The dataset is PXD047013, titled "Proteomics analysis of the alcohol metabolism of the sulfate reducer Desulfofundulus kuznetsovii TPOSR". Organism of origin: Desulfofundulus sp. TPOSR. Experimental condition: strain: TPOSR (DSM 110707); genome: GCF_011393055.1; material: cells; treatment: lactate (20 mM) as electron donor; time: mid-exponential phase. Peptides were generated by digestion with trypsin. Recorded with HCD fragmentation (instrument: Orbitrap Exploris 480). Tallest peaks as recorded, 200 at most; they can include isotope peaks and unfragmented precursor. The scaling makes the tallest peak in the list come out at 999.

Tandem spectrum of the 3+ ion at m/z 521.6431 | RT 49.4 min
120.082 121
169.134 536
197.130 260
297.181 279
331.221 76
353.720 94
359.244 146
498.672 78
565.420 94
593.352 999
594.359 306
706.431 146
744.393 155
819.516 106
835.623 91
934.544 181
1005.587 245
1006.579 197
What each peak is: 120.082 = imm. F, 169.134 = a_2, 197.130 = b_2, 297.181 = y_5^2+, 353.720 = y_6^2+, 359.244 = y_3, 593.352 = y_5, 594.359 = y_5 13C, 706.431 = y_6, 744.393 = b_7, 819.516 = y_7, 934.544 = y_8, 1005.587 = y_9
Candidate sequences:
#1 PVFTIADLLPHLAR | very high
Mods: none
Molecular formula: C74H119N19O18
Theoretical neutral mass: 1561.8980 Da
Intensity explained: 87%
Protein: M18 family aminopeptidase (SAMN02745219_00808, A0A1M6D3I5)
Measured neutral mass: 1561.907 Da